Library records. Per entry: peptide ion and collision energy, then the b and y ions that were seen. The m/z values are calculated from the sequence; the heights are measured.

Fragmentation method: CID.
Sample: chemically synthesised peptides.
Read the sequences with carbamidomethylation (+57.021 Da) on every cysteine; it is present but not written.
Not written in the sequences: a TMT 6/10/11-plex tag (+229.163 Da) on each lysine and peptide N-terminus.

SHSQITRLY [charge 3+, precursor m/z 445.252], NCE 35
182.081/333 y1, 226.137/28 y3^2+
227.634/208 b2^2+, 271.150/166 b3^2+
276.661/55 y4^2+, 295.165/42 y2
317.202/97 b1, 333.203/42 y5^2+
335.180/652 b4^2+, 391.722/402 b5^2+
397.232/69 y6^2+, 440.748/14 y7^2+
451.266/55 y3, 454.261/527 b2
509.277/42 y8^2+, 520.296/125 b7^2+
541.293/250 b3, 552.314/999 y4
576.838/819 b8^2+, 665.398/777 y5
669.352/69 b4, 793.457/153 y6
880.489/28 y7

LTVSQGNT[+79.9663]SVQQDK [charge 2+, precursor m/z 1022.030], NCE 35
343.254/114 b1, 376.276/742 y1
444.302/185 b2, 491.303/157 y2
543.370/257 b3, 557.771/14 y7^2+
619.361/114 y3, 630.402/243 b4
643.303/29 y9^2+, 707.332/29 y10^2+
747.420/285 y4, 750.848/14 y11^2+
758.461/271 b5, 800.383/14 y12^2+
815.482/128 b6, 846.488/157 y5
929.525/157 b7, 933.520/999 y6
1110.539/43 b8, 1114.534/29 y7
1228.577/43 y8, 1285.599/171 y9
1296.640/86 b10, 1424.698/86 b11
1500.689/171 y11, 1552.757/100 b12
1599.758/57 y12, 1667.784/243 b13
1700.805/71 y13

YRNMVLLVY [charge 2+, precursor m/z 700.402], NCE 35
281.150/20 y2, 397.713/20 b4^2+
447.247/60 b5^2+, 503.789/210 b6^2+
504.289/80 y8^2+, 560.331/999 b7^2+
609.865/949 b8^2+, 893.486/40 b5
1006.571/90 b6, 1007.571/40 y8
1119.655/140 b7, 1218.723/20 b8

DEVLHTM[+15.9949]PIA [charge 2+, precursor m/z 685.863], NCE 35
300.192/140 y3, 345.197/110 b1
412.229/60 b5^2+, 447.227/40 y4
462.753/150 b6^2+, 474.240/30 b2
536.271/649 b7^2+, 548.275/40 y5
573.308/130 b3, 584.797/70 b8^2+
641.339/999 b9^2+, 798.418/20 y7
823.451/170 b5, 897.486/10 y8
924.499/100 b6, 1026.529/60 y9
1071.534/210 b7

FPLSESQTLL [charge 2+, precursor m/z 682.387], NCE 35
377.239/999 b1, 587.375/999 b3
777.399/333 y7, 803.450/666 b5
987.536/666 y9, 1018.541/666 b7
1119.588/666 b8

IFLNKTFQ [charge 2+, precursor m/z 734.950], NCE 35
294.145/10 y2, 343.254/529 b1
433.750/10 y5^2+, 490.323/519 b2
537.857/430 b5^2+, 588.381/430 b6^2+
603.407/639 b3, 661.915/999 b7^2+
717.450/330 b4, 752.450/80 y4
866.493/280 y5, 979.577/220 y6
1074.708/30 b5, 1126.646/480 y7
1175.755/10 b6